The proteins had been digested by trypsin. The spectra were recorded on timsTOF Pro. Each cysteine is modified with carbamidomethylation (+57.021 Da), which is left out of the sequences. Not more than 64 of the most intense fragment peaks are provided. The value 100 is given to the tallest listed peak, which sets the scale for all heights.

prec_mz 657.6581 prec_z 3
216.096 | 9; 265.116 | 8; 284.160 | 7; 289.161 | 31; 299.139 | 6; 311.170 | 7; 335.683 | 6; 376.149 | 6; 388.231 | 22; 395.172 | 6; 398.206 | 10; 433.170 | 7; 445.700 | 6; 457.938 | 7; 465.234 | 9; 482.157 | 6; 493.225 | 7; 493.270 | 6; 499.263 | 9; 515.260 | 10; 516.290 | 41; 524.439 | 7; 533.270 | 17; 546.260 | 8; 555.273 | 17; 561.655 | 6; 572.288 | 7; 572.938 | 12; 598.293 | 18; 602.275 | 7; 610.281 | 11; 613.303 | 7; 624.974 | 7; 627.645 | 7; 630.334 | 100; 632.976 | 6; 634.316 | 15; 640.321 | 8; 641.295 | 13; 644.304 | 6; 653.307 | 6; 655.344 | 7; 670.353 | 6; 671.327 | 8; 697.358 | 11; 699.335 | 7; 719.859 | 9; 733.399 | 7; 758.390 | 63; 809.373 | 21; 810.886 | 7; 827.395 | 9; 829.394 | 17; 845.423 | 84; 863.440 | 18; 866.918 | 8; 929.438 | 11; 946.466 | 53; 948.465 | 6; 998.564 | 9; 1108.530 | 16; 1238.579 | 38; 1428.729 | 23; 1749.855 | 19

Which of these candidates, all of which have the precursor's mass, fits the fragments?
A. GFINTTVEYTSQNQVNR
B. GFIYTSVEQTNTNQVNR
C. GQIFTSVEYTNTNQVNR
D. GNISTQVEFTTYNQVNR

GFINTTVEYTSQNQVNR, candidate A. Ion types: b and y; matched: 14 for A, 7 for B, 10 for C and 5 for D.

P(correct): 99%
Peak labels: 289.161 is y2, 388.231 is y3, 516.290 is y4, 630.334 is y5, 758.390 is y6, 845.423 is y7, 946.466 is y8, 555.273 is y9++, 1238.579 is y10, 719.859 is y12++, 827.395 is y14++, 533.270 is b5, 634.316 is b6, 733.399 is b7, 499.263 is y4-NH3, 613.303 is y5-NH3, 929.438 is y8-NH3, 465.234 is y8-NH3++, 546.260 is y9-H2O++, 1749.855 is y15-NH3, 948.465 is y16-H2O++, 515.260 is b5-H2O, 1108.530 is b10-H2O, 265.116 is internal YT